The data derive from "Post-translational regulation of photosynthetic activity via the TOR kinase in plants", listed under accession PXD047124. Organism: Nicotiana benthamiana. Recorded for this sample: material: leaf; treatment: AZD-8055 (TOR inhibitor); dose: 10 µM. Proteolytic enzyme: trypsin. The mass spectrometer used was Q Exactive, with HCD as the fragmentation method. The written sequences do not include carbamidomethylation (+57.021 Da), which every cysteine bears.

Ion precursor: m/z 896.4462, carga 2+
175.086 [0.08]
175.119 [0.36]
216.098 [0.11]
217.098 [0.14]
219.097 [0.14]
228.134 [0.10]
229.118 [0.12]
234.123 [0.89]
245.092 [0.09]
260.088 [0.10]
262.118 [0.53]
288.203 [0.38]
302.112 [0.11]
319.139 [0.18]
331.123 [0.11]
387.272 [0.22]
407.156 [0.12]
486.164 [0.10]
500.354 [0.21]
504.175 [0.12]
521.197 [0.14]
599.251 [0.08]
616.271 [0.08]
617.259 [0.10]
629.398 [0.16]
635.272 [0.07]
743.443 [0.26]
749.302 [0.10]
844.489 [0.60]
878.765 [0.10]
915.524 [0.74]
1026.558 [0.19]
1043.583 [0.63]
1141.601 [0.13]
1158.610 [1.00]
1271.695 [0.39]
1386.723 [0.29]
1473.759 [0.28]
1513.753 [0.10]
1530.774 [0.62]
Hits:
1) NFGSDLDQATNELVIR (0.99)
Modifications: none
Explained intensity: 90%
Bonds covered: 14 of 15
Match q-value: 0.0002
Observed mass: 1790.878 Da
Order not shown by the fragments: N1-F2
Ion assignments:
175.119: y1
288.203: y2
387.272: y3
500.354: y4
629.398: y5
743.443: y6
844.489: y7
915.524: y8
1043.583: y9
1158.610: y10
1271.695: y11
1386.723: y12
1473.759: y13
1530.774: y14
262.118: b2
319.139: b3
521.197: b5
749.302: b7
1026.558: y9-NH3
1513.753: y14-NH3
245.092: b2-NH3
302.112: b3-NH3
504.175: b5-NH3
616.271: b6-H2O
617.259: b6-NH3
234.123: a2
216.098: internal TN
229.118: internal DL
260.088: internal GSD
407.156: internal FGSD